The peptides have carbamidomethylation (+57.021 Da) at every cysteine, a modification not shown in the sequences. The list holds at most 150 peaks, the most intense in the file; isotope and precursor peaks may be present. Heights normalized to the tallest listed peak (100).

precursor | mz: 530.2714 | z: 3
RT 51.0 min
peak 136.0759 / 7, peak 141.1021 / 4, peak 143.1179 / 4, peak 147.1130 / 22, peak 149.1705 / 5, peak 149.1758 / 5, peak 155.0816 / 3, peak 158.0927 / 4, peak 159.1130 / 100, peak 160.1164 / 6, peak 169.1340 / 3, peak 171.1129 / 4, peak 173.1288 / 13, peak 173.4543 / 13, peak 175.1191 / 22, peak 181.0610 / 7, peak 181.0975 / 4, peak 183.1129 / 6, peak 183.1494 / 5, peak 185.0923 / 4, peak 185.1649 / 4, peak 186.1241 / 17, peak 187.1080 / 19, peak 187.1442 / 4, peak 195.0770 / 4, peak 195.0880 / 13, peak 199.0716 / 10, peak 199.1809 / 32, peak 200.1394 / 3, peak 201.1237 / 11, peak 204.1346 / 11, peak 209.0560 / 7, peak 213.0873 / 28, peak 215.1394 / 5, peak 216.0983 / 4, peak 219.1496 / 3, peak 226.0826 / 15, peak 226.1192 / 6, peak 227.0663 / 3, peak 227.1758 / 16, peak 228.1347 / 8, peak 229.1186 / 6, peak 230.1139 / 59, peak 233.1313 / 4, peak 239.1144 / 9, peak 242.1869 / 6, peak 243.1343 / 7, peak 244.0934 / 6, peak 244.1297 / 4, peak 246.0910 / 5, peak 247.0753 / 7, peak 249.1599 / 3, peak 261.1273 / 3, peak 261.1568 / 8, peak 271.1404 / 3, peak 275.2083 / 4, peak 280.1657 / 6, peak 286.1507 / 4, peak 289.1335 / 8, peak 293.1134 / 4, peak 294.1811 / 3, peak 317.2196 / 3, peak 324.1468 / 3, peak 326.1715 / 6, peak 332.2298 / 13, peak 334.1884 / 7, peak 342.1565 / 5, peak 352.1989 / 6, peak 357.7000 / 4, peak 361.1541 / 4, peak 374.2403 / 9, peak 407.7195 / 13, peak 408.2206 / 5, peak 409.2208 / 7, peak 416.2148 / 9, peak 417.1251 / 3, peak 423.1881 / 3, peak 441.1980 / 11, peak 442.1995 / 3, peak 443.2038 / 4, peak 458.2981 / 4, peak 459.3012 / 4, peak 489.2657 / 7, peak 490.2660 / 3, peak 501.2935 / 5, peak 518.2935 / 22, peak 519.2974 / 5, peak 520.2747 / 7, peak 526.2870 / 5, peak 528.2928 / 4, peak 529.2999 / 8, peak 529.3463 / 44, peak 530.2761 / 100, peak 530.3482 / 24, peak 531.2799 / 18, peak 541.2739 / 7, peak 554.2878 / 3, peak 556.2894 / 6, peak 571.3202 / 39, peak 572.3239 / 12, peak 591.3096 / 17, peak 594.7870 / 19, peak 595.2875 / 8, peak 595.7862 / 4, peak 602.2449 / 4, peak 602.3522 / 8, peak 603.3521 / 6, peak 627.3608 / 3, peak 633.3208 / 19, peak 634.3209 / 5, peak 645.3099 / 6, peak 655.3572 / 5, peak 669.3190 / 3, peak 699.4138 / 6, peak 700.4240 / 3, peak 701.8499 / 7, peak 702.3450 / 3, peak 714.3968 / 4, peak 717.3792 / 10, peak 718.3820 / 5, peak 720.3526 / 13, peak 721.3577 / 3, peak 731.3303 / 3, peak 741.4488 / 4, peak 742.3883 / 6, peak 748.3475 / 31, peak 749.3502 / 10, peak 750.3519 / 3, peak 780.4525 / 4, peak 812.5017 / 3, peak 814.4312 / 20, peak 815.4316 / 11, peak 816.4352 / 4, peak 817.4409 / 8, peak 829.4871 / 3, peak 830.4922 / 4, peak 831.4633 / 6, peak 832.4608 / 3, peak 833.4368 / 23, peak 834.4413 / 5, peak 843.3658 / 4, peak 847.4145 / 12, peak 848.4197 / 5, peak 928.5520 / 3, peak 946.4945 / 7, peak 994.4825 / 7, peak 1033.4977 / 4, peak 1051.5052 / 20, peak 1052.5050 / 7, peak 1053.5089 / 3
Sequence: SVLTHGFVN(+0.98)DGEGKK
Confidence: 99%
Modifications: deamidation on N9; Elemental formula: C69H109N19O24; Theoretical neutral mass: 1587.7893 Da; Precursor error: +1.9 ppm; Intensity explained: 29%; Bond coverage: 12 of 14; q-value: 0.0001; Precursor neutral mass: 1587.792 Da; Order taken from the database: S1-V2, G11-E12
Matched peaks:
147.11: y1 +K
275.21: y2 +K
332.23: y3 +G
518.29: y5 +GE
633.32: y6 +D
748.35: y7 +N(+0.98)
847.41: y8 +V
994.48: y9 +F
1051.51: y10 +G
594.79: y11^2 +H
645.31: y12^2 +T
701.85: y13^2 +L
187.11: b2 +SV
742.39: b7
1033.50: y10-H2O
159.11: a2
714.40: a7
226.08: int. GEG-H2O
244.09: int. GEG
334.19: int. LTH-H2O
342.16: int. HGF
352.20: int. LTH
409.22: int. LTHG
417.13: int. N(+0.98)DGE
443.20: int. THGF
160.12: a2 isotope
519.30: y5 isotope
595.29: y11^2 isotope
595.79: y11^2 2nd isotope
634.32: y6 isotope
702.35: y13^2 isotope
749.35: y7 isotope
750.35: y7 2nd isotope
848.42: y8 isotope
1052.51: y10 isotope
1053.51: y10 2nd isotope

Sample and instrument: Taxon: Fusobacterium nucleatum subsp. nucleatum ATCC 23726. Sample conditions: strain: ATCC 23726; material: cells; genome: NZ_CP028109.1. The sample was digested using trypsin. Precursors were fragmented using HCD; instrument: Orbitrap Fusion.